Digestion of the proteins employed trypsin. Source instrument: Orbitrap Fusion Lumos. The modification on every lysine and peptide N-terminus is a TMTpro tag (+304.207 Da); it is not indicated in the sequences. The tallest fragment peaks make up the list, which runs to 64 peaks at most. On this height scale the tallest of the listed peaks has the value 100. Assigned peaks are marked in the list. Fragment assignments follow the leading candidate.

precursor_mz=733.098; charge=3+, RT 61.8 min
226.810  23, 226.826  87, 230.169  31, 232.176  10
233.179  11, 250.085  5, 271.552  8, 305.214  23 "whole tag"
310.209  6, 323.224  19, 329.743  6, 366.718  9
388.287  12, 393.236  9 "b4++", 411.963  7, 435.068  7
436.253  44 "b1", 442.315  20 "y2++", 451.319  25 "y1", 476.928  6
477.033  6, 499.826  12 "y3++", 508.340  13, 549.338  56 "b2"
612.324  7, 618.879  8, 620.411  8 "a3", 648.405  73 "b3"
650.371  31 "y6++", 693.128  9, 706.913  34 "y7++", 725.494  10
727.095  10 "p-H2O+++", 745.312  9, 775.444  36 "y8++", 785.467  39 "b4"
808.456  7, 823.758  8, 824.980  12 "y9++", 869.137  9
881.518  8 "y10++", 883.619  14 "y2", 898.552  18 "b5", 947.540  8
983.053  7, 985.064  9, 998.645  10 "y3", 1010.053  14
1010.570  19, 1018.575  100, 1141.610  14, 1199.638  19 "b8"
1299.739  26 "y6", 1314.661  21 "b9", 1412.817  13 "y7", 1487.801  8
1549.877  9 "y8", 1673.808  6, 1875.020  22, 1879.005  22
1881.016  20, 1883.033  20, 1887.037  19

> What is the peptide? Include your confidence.
MLVHLGEDDKK - near certain

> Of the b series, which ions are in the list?
b1, b2, b3, b4, b5, b8 and b9.

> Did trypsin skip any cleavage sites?
The number of missed sites is 1: after K10.